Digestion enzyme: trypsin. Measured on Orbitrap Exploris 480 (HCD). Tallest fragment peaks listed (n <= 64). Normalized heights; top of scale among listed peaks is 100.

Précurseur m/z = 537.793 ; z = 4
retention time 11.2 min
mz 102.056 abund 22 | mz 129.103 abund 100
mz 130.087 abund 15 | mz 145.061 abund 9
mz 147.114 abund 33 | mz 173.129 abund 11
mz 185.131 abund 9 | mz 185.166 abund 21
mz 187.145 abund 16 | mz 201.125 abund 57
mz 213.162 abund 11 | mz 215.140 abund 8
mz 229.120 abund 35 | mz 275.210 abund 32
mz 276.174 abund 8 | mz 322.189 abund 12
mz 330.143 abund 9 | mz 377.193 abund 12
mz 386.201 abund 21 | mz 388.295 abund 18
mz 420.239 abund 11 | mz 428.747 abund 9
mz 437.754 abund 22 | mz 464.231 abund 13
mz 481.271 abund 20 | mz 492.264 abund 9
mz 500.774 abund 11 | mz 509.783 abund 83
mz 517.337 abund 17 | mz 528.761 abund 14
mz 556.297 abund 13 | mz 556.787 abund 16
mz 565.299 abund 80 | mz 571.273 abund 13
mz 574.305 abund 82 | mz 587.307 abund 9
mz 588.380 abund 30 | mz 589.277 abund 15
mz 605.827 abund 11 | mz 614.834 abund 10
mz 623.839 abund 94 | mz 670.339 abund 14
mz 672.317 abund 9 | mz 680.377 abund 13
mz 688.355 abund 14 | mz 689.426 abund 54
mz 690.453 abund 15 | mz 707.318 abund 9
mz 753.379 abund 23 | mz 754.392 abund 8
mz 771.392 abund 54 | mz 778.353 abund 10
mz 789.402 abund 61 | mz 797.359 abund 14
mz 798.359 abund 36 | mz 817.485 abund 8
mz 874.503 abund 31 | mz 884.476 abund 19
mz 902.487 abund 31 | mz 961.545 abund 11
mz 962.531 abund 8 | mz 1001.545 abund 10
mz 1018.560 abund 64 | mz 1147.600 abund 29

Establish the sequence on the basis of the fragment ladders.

The precursor m/z of 537.793 at charge 4+ translates to a neutral mass of 2147.143 Da.

Start at 19.018 (water plus a proton) and follow the y series from the C-terminus:
y1 147.114: +128.096 = K
y2 275.210: +128.096 = K
y3 388.295: +113.085 = L/I
y4 517.337: +129.042 = E
y5 588.380: +71.043 = A
y6 689.426: +101.046 = T
y7 817.485: +128.059 = Q
y8 874.503: +57.018 = G
y9 961.545: +87.042 = S
y10 1018.560: +57.015 = G
y11 1147.600: +129.040 = E
From the final y ion to the full peptide (MH+): 1000.55 = a gap of unknown composition

With a proton (1.007) as the starting point, the b ladder from the N-terminus reads:
b2 201.125: +200.118 = possibly L/I + S, or T + V
b? 587.307: +386.182 = a gap of unknown composition
b? 688.355: +101.048 = T
b? 789.402: +101.047 = T
b? 902.487: +113.085 = L/I

Across the two ladders, b 902.487 to the complement of y 1147.600: 99.07 = V

Reading, N- to C-terminus: [200.118 Da][386.182 Da]TTLVEGSGQTAELKK (unresolved stretches are given as masses). L is written for L/I.

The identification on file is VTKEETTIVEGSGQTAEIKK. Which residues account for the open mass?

200.118 Da is VT, whose residues add up to 200.116.
386.182 Da is KEE, whose residues add up to 386.180.
Total: 2147.132 Da calculated, 2147.143 Da from the precursor.

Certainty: 99%
Peak annotations: 129.103 = y1-H2O | 623.839 = y12(2+) | 509.783 = y10(2+) | 574.305 = y11(2+) | 565.299 = y11-H2O(2+) | 1018.560 = y10 | 789.402 = b7 | 201.125 = b2 | 689.426 = y6 | 771.392 = b7-H2O | 229.120 = int(VE) | 147.114 = y1 | 275.210 = y2 | 874.503 = y8 | 902.487 = b8 | 588.380 = y5 | 1147.600 = y11 | 437.754 = y8(2+) | 102.056 = imm(E) | 185.166 = int(IV-CO) | 386.201 = b7-H2O(2+) | 481.271 = y9(2+) | 884.476 = b8-H2O | 388.295 = y3 | 517.337 = y4 | 187.145 = int(TI-CO) | 130.087 = y1-NH3 | 688.355 = b6 | 670.339 = b6-H2O | 680.377 = y13(2+) | 961.545 = y9 | 173.129 = a2 | 213.162 = int(IV) | 500.774 = y10-H2O(2+) | 614.834 = y12-H2O(2+) | 330.143 = int(GSGQ) | 428.747 = y8-H2O(2+) | 145.061 = int(GS) | 587.307 = b5 | 817.485 = y7 | 215.140 = int(TI)